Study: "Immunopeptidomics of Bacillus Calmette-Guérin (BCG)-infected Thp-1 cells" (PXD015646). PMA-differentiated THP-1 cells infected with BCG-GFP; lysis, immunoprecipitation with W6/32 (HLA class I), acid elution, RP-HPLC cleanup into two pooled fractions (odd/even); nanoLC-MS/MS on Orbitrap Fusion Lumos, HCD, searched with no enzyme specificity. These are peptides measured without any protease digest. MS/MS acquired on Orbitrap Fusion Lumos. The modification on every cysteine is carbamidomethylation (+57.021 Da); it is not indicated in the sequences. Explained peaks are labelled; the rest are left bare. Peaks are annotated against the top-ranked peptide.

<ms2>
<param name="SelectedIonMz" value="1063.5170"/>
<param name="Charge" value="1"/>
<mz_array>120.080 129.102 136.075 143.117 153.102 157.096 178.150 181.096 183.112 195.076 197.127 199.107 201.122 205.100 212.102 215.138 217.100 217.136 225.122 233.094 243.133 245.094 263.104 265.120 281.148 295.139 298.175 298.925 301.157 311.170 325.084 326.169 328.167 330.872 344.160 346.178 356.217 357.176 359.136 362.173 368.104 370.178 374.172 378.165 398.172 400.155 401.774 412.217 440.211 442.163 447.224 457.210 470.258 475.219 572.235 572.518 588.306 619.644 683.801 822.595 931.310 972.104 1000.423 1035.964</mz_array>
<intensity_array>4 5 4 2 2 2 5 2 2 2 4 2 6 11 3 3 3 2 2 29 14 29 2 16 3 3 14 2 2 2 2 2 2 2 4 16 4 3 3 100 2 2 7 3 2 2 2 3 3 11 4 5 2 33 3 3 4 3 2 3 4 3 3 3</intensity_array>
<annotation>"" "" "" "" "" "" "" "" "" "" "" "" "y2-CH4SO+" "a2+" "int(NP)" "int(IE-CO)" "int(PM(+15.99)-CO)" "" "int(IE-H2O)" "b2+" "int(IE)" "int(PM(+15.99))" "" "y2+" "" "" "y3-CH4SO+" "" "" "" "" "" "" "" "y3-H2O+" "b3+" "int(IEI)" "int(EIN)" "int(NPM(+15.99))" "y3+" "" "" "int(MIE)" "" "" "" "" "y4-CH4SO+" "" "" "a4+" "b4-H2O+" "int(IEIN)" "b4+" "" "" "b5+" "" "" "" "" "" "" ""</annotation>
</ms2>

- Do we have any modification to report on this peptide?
  Yes. The peptide carries the following: oxidation on M8.

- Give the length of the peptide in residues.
  The peptide has 9 residues.

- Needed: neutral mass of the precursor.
  Mass (neutral) 1062.510 Da, computed as (m/z − 1.00728) × 1.

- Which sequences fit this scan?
  TMIEINPM(+15.99)V (99%)

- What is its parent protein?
  Succinate--CoA ligase [ADP-forming] subunit beta, mitochondrial (SUCLA2, Q9P2R7, Homo sapiens), residues 253 to 261.